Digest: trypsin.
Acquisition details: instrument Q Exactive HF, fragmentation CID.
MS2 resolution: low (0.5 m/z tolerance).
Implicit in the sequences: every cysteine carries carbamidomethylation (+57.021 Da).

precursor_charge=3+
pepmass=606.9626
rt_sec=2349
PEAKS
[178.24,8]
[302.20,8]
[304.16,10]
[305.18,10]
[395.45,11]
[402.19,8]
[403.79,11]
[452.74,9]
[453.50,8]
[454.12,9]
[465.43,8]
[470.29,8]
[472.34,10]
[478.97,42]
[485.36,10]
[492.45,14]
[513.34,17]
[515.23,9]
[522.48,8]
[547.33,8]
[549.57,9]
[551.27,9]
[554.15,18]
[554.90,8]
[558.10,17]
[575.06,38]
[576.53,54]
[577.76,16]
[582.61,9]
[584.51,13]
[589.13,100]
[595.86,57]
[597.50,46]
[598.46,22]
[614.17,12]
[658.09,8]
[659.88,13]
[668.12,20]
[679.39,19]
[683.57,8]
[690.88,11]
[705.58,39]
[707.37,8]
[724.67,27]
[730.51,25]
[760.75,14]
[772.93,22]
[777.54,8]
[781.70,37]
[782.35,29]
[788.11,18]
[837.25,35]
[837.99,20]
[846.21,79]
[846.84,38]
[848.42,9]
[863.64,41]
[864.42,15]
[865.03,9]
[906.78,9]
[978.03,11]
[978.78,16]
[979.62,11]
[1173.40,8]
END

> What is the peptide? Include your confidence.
{"KENINNKDSAESQWR": "firm"}

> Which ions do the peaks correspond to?
472.34 is y3-NH3+, 478.97 is b8++, 485.36 is b4+, 522.48 is b9++, 554.15 is y9++, 558.10 is b10++, 576.53 is y4+, 668.12 is y11++, 705.58 is y5+, 724.67 is y12++, 781.70 is y13++, 837.25 is y14-H2O++, 846.21 is y14++, 863.64 is y7+, 978.78 is y8+, 979.62 is y8+ 13C

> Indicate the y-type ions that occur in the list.
y4, y5, y7, y8, y9, y11, y12, y13 and y14.